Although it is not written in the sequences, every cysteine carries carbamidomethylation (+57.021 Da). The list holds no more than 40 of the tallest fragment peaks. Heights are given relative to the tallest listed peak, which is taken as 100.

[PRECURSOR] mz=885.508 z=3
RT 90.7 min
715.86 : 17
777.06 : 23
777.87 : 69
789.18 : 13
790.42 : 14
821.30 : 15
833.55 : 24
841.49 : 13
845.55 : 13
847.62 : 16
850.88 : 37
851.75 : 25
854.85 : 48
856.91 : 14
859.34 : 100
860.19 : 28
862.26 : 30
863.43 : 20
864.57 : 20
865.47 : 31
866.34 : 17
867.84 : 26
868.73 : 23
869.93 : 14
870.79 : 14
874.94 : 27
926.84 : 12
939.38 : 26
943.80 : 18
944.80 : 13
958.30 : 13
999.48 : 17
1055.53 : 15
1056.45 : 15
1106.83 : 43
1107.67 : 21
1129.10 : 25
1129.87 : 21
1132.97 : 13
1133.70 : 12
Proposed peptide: AINVFISANRLIHQTNLILQTFK
Posterior probability: 90%
PTMs: none
Matched intensity: 6%
Backbone bonds with an ion: 2 of 22
Precursor neutral mass: 2653.502 Da
Order taken from the database: A1-V4, I6-K23
Fragment assignments: 845.55 = y7-NH3; 1055.53 = y18²⁺; 1129.10 = y19²⁺

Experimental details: Digest: trypsin. The fragments were produced by CID. Fragments were measured at unit resolution, so match them within 0.5 m/z.